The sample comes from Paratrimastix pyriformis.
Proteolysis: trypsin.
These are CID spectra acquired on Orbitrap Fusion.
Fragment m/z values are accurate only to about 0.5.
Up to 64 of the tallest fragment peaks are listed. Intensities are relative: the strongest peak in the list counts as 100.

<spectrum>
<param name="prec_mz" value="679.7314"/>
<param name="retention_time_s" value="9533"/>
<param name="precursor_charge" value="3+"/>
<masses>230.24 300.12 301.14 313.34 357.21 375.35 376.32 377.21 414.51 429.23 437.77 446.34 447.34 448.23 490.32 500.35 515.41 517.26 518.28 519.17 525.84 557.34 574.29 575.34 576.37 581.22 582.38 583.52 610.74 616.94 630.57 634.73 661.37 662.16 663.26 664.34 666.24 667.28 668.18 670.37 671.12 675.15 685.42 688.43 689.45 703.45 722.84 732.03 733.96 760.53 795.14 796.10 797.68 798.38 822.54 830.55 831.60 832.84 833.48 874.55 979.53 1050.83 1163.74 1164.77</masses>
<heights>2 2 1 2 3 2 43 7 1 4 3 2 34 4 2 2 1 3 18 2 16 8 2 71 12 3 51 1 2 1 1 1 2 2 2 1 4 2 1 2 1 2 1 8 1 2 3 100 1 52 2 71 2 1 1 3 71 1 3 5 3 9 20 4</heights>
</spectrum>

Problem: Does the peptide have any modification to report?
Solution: Yes (a TMT 6/10/11-plex tag on the N-terminus and a TMT 6/10/11-plex tag on K15).

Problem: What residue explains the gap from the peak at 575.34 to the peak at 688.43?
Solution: Difference 113.09, in line with leucine or isoleucine (L/I) (residue mass 113.08).

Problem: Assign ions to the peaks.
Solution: 732.03 -> b11(2+) | 796.10 -> b13(2+) | 831.60 -> b14(2+) | 575.34 -> y4 | 760.53 -> b12(2+) | 582.38 -> b9(2+) | 376.32 -> y1 | 447.34 -> y2 | 1163.74 -> b9 | 518.28 -> y3 | 525.84 -> b8(2+) | 576.37 -> y4 M+1 | 557.34 -> y4-18 | 688.43 -> y5 | 377.21 -> y1 M+1 | 874.55 -> y6 | 448.23 -> y2 M+1 | 1164.77 -> b9 M+1 | 979.53 -> b7 | 722.84 -> b11-18(2+) | 437.77 -> y6(2+) | 703.45 -> b5 | 519.17 -> y3 M+1 | 689.45 -> y5 M+1

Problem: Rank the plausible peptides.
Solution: [+229.1629]-ALTSTFEAIWLGAAK[+229.1629]
Match confidence: 99%
Not ruled out: nothing close

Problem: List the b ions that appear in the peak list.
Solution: b5, b7, b8, b9, b11, b12, b13 and b14.

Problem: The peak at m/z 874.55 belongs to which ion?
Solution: mz=874.55; ion=y6; description=the last 6 residues (WLGAAK), charge 1+

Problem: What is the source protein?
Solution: BOS complex subunit TMEM147 (PAPYR_3786, A0ABQ8UTJ4), residues 109 to 123.

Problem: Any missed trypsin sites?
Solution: The peptide contains none.